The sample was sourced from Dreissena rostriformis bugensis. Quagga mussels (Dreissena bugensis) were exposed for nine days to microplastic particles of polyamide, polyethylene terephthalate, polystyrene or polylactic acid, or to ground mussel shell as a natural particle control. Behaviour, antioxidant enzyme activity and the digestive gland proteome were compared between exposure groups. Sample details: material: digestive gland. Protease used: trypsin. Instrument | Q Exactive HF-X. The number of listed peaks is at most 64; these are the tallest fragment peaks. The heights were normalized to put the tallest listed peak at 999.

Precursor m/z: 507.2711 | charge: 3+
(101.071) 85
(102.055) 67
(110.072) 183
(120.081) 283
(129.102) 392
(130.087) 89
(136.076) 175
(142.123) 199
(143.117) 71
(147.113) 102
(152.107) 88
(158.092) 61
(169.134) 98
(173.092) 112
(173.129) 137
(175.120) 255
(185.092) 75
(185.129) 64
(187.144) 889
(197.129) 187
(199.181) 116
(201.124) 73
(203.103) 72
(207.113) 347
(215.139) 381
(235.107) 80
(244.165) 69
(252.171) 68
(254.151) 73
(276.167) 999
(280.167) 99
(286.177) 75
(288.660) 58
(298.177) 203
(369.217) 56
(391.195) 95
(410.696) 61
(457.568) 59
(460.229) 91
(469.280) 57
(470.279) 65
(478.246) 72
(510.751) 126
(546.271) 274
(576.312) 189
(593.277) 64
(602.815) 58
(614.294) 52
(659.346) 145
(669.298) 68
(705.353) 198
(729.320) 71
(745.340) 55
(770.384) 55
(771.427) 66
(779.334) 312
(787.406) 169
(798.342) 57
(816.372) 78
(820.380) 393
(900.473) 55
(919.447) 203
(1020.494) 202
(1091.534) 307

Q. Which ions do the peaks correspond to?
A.
y1: 175.120
y2: 276.167
y3: 391.195
y5: 576.312
y5^2: 288.660
y6: 705.353
y7: 820.380
y7^2: 410.696
y8: 919.447
y8^2: 460.229
y9: 1020.494
y9^2: 510.751
y10: 1091.534
y10^2: 546.271
y11^2: 602.815
b2: 215.139
y1-17: 158.092
b2-18: 197.129
b3-18: 298.177
a2: 187.144
internal AT: 173.092
internal TV-28: 173.129
internal TT-18: 185.092
internal IA: 185.129
internal TV: 201.124
internal TT: 203.103
internal TIA: 286.177
Imm-E: 102.055

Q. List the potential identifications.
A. LTTIATVDEGKDTR
Estimated probability: 99%
Other possibilities: nothing close

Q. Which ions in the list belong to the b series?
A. b2.